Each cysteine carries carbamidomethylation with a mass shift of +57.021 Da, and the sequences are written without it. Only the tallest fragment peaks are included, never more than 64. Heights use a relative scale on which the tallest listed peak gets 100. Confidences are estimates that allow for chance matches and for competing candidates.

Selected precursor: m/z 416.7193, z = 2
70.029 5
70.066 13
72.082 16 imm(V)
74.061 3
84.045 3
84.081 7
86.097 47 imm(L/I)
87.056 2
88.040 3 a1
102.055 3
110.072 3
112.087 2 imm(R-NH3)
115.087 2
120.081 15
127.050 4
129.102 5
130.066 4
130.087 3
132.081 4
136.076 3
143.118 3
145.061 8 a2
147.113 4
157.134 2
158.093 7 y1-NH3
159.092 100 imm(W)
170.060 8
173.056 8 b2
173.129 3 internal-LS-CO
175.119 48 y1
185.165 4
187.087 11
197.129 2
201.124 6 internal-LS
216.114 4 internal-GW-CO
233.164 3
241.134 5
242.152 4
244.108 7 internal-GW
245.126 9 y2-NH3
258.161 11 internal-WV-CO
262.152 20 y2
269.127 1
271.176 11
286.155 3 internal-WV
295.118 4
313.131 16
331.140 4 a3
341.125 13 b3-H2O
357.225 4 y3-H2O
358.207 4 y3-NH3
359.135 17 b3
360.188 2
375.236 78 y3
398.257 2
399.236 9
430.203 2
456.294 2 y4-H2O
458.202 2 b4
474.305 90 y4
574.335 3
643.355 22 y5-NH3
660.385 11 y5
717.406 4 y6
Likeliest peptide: N(+0.98)GWVLSR
ID confidence: near certain
Chemical formula: C37H57N11O11; Mass error: +0.2 ppm; Share of listed intensity explained: 76%; Bond coverage: 6 of 6; Species: Sordaria macrospora; Residues whose order the peaks leave open: none

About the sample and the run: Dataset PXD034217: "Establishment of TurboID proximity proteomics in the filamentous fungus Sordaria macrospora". The sample analysed here came from Sordaria macrospora. Mycelium ground in liquid nitrogen, lysed, SDS-denatured; biotinylated proteins enriched on Strep-Tactin Sepharose, short SDS-PAGE, in-gel trypsin digest, C18 StageTips; nanoLC C18 50 cm, Q Exactive HF, HCD, label-free quantification (MaxQuant). Experimental condition: material: mycelium; medium: Sordaria Westergaard's medium with 50 nM biotin and 40 mg/L arginine; time: 4 days growth; treatment: biotin boost 10 µM, 30 min; extract: biotin affinity purification (Strep-Tactin). Cleaved with trypsin. What were the spectra measured on? Q Exactive HF. These are deconvoluted peaks, so an ion of higher charge, the precursor included, can appear at its 1+ m/z.